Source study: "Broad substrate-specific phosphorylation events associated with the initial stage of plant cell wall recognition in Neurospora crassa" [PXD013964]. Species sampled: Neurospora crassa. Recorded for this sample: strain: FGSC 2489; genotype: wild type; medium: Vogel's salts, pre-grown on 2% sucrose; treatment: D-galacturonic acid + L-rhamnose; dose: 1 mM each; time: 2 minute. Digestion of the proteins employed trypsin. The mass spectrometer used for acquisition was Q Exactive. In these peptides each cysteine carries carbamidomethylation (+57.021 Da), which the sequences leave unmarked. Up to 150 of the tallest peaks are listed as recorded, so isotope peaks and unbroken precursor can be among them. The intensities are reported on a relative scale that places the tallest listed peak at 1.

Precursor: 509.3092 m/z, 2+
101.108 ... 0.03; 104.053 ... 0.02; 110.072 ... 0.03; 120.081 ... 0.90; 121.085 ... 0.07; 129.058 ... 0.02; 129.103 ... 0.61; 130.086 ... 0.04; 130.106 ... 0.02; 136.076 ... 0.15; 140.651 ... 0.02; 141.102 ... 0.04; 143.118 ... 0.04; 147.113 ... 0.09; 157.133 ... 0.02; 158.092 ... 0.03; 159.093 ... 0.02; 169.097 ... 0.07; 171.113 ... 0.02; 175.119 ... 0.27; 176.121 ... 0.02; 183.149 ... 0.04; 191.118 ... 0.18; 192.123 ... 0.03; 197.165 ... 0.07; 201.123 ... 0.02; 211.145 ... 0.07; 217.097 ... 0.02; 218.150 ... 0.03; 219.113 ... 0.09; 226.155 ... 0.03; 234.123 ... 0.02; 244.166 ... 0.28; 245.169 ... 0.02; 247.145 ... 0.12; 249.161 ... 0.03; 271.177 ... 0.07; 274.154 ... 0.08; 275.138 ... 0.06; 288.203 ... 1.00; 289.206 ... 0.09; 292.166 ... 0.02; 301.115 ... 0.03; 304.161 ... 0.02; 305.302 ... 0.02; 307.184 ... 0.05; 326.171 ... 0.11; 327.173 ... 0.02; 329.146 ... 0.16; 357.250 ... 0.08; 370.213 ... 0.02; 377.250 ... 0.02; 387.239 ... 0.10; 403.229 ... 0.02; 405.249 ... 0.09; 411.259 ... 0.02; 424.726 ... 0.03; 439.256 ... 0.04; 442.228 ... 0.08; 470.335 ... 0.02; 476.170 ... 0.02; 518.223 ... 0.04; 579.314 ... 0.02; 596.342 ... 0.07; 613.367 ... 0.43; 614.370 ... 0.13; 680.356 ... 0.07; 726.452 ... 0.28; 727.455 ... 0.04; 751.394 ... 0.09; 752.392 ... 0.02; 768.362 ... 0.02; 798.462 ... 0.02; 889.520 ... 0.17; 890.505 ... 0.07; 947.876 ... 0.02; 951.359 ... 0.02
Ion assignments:
175.119	y1 +R
288.203	y2 +L
403.229	y3 +D
613.367	y5 +PL
307.184	y5^2
726.452	y6 +L
889.520	y7 +Y
292.166	b2 +KY
405.249	b3 +L
158.092	y1-NH3
271.177	y2-NH3
596.342	y5-NH3
274.154	b2-H2O
275.138	b2-NH3
387.239	b3-H2O
101.108	a1
183.149	internal LP-CO
211.145	internal LP
326.171	internal PLD
439.256	internal LPLD
136.076	Y immonium
176.121	y1 iso1
289.206	y2 iso1
327.173	internal PLD iso1
614.370	y5 iso1
727.455	y6 iso1
Interpretation: KYLPLDLR
ID confidence: 0.99
Other contenders: -
Modifications: none
Formula: C48H80N12O12
Calculated monoisotopic mass: 1016.6019 Da
Precursor error: +1.9 ppm
Share of listed intensity explained: 47%
Backbone bonds with an ion: 6 of 7
Organism: Neurospora crassa
Order not fixed by the main ion series: P4-L5